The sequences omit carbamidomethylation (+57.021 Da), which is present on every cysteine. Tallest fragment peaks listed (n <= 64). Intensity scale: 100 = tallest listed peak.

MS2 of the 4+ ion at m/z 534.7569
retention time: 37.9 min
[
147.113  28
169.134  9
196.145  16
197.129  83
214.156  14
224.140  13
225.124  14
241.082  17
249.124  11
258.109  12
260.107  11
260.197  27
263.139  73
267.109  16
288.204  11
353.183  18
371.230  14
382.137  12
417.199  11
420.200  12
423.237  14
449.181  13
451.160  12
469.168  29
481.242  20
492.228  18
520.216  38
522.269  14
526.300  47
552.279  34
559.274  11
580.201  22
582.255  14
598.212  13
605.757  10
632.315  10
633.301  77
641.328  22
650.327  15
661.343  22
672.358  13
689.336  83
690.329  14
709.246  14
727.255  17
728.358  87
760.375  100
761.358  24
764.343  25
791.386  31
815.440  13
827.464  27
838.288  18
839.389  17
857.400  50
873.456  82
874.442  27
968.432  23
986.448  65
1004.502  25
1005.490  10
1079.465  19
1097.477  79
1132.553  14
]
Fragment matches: y1 +K (147.113), y2 +L (260.197), y4 +HE (526.300), y5 +D (641.328), y6 +S (728.358), y7 +E (857.400), y8 +E (986.448), y3-H2O (371.230), y7-H2O (839.389), y7-H2O++ (420.200), y8-H2O (968.432), y9-NH3 (1097.477), b2-H2O (224.140), b2-NH3 (225.124), b3-NH3 (353.183), b4-H2O (481.242), b5-H2O (552.279), b6-H2O (689.336), b6-NH3 (690.329), b7-H2O (760.375), b7-NH3 (761.358), b8-H2O (873.456), b8-NH3 (874.442), b9-H2O (1004.502), b9-NH3 (1005.490), b10-H2O (1132.553), a2 (214.156), int QE (258.109), int MQ (260.107), int HE (267.109), int DHE (382.137), int ESDH (469.168)
Rank 1: QLQEAHALMQEESDHELK
Confidence in the match: high
Not ruled out: none
Elemental formula: C89H142N26O33S
Calculated monoisotopic mass: 2134.9953 Da
Precursor mass error: +1.5 ppm
Explained intensity: 59%
Backbone bonds with an ion: 7 of 17
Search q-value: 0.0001
Protein match: Peptide chain release factor 1 (prfA, A0A0B7H235)
Measured neutral mass: 2134.998 Da

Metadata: Experimental condition: organism: Treponema phagedenis; material: cell pellet. Proteolytic enzyme: trypsin. The instrument in this experiment was Q Exactive.